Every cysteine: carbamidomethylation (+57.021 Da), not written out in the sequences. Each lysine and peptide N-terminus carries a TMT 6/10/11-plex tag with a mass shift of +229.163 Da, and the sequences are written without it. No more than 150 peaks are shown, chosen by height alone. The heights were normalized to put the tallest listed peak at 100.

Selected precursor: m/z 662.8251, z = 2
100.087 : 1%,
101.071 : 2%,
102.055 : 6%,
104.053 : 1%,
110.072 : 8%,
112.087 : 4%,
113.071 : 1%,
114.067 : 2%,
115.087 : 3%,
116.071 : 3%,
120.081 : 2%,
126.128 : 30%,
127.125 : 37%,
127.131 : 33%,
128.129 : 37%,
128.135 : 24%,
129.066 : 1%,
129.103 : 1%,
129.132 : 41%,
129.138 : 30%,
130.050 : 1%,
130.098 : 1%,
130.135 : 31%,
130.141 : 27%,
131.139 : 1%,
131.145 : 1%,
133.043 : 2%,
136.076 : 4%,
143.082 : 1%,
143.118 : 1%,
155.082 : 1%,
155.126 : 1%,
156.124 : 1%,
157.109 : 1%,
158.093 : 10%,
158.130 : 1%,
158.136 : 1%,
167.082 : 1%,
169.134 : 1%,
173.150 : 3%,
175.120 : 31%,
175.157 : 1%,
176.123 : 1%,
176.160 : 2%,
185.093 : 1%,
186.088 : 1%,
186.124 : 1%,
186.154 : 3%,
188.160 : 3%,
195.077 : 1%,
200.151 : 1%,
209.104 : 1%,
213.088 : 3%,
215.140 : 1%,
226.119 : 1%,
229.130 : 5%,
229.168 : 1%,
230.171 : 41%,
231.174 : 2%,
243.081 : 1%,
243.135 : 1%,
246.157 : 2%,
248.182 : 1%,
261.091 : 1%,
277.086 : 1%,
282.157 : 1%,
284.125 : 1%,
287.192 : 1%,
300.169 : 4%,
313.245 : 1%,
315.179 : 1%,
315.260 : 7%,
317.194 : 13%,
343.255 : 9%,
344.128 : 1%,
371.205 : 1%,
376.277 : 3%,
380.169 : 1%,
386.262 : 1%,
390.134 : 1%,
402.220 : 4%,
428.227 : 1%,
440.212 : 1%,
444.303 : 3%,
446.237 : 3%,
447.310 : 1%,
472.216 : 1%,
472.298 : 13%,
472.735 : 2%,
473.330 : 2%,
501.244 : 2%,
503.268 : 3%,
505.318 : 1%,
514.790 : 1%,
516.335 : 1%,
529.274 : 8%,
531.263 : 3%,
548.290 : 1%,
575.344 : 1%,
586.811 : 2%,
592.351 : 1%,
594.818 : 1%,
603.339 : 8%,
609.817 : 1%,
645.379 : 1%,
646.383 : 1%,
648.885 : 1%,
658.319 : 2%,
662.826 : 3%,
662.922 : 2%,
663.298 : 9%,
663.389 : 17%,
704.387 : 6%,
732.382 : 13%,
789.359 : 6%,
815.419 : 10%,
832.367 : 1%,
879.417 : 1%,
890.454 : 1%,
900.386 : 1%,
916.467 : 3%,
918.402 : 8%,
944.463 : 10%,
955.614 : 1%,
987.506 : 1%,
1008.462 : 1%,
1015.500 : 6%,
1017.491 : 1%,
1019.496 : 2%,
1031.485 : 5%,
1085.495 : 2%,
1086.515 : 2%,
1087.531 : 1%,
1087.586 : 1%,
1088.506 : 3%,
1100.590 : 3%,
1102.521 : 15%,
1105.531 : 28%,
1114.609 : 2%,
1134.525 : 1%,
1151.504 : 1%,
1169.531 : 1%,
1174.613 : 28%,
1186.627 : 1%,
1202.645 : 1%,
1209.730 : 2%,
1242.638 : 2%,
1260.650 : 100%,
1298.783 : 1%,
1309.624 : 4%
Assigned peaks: 230.171 is tag ion, 129.132 is reporter ion, 128.129 is reporter ion, 127.125 is reporter ion, 127.131 is reporter ion, 130.135 is reporter ion, 175.120 is y1, 126.128 is reporter ion, 129.138 is reporter ion, 130.141 is reporter ion, 128.135 is reporter ion, 732.382 is b4, 472.298 is b2, 317.194 is y3, 944.463 is b6-CH4SO, 815.419 is b5-CH4SO, 158.093 is y1-NH3, 343.255 is b1, 603.339 is b3, 918.402 is y8-CH4SO, 529.274 is y5-CH4SO, 315.260 is a1, 704.387 is a4, 789.359 is y7-CH4SO, 102.055 is E immonium, 1015.500 is b7-CH4SO, 229.130 is y2-NH3, 300.169 is y3-NH3, 112.087 is R-NH3 immonium, 446.237 is y4, 444.303 is a2, 662.826 is parent^2, 246.157 is y2, 231.174 is tag ion iso1, 658.319 is y6-CH4SO, 131.139 is reporter ion, 428.227 is y4-H2O, 157.109 is y1-H2O, 575.344 is a3, 104.053 is M immonium, 176.123 is y1 iso1, 879.417 is b5, 131.145 is reporter ion, 1008.462 is b6, 390.134 is EME internal
Peptide candidates:
  LEMEM[Oxidation]EAAR (almost certain)
Molecular formula: C51[13C]4H94N13[15N]O19S2
Cleavages seen: 8 of 8
Protein: Non-POU domain-containing octamer-binding protein (NONO, Q15233)
Location: 296-304
Precursor neutral mass: 1323.636 Da

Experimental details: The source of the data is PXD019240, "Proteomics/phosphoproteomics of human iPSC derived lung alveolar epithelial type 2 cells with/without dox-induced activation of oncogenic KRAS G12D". The specimen is from Homo sapiens. Sample details: strain: iPSC line with NKX2-1 GFP and SFTPC tdTomato reporters; material: iPSC-derived alveolar epithelial type 2 cells; genotype: doxycycline-inducible KRAS G12D in AAVS1; extract: whole proteome; tmt mix: doxycycline vs vehicle. The protein sample was treated with trypsin for digestion. Data were collected on Q Exactive HF-X. The software merged each recognised isotope cluster into one peak at charge 1.